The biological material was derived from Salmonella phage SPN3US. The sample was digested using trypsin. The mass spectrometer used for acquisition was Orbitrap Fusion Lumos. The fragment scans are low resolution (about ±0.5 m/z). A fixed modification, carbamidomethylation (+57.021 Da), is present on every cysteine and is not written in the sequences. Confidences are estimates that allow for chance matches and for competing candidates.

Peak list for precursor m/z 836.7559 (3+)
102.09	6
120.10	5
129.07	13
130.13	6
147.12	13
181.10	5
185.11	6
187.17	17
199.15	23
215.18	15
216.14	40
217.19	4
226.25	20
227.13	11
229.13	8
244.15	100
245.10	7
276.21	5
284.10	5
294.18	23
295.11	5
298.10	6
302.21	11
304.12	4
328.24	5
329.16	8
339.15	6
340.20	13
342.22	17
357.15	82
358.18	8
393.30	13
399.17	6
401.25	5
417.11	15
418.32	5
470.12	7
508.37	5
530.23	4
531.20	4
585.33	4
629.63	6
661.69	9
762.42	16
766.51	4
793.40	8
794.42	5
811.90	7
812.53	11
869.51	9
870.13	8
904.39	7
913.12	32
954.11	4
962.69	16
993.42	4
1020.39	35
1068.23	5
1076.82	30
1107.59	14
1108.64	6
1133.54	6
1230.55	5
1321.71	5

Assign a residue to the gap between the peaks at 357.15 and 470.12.
The gap is 112.97, which matches leucine or isoleucine (L/I), residue mass 113.08.

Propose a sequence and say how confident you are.
NELLDVSDVSDTINSIREDVFK
Match confidence: confident, 99%

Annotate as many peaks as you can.
120.10 immonium F | 129.07 y1-H2O | 147.12 y1 | 216.14 a2 | 244.15 b2 | 276.21 y2-H2O | 294.18 y2 | 329.16 a3 | 339.15 b3-H2O | 340.20 b3-NH3 | 357.15 b3 | 358.18 b3 iso1 | 393.30 y3 | 470.12 b4 | 508.37 y4 | 585.33 b5 | 661.69 y11 2+ | 762.42 y13 2+ | 793.40 y6 | 811.90 y14 2+ | 869.51 y15 2+ | 913.12 y16 2+ | 962.69 y17 2+ | 993.42 y8 | 1020.39 y18 2+ | 1076.82 y19 2+ | 1107.59 y9 | 1108.64 y9 iso1 | 1133.54 y20 2+ | 1321.71 y11

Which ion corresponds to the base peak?
m/z 244.15 is assigned as b2, that is, the first 2 residues (NE), charge 1+.

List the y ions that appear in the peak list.
y1, y2, y3, y4, y6, y8, y9, y11, y13, y14, y15, y16, y17, y18, y19 and y20.